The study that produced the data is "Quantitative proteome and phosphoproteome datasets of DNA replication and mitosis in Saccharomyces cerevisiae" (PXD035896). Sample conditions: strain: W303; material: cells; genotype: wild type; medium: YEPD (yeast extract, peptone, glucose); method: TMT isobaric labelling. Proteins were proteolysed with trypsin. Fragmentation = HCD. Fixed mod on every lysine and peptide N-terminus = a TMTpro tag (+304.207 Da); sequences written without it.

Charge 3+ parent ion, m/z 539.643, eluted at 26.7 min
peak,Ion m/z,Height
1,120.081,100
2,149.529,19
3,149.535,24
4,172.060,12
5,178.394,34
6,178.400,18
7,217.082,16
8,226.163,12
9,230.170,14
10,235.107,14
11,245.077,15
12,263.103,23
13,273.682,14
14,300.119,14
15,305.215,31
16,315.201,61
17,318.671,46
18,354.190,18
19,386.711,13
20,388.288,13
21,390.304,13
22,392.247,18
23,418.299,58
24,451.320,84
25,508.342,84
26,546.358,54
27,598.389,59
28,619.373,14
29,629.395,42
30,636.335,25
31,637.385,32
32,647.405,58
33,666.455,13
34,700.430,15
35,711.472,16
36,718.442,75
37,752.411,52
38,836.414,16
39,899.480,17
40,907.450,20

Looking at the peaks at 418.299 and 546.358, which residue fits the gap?
The observed gap, 128.059, agrees with the residue mass of glutamine (Q), 128.059.

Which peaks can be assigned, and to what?
451.320 y1 +K, 226.163 y1^2, 508.342 y2 +G, 637.385 y3 +E, 752.411 y4 +D, 899.480 y5 +F, 418.299 b1 +L, 546.358 b2 +Q, 647.405 b3 +T, 718.442 b4 +A, 619.373 y3-H2O, 629.395 b3-H2O, 700.430 b4-H2O, 390.304 a1, 217.082 DE-CO internal, 235.107 FD-CO internal, 245.077 DE internal, 263.103 FD internal, 120.081 imm(F), 305.215 cleaved tag

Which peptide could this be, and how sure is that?
LQTAFDEGK [almost certain, 99%]

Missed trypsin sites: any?
Missed sites: 0.

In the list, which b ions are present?
b1, b2, b3 and b4.

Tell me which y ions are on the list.
y1, y2, y3, y4 and y5.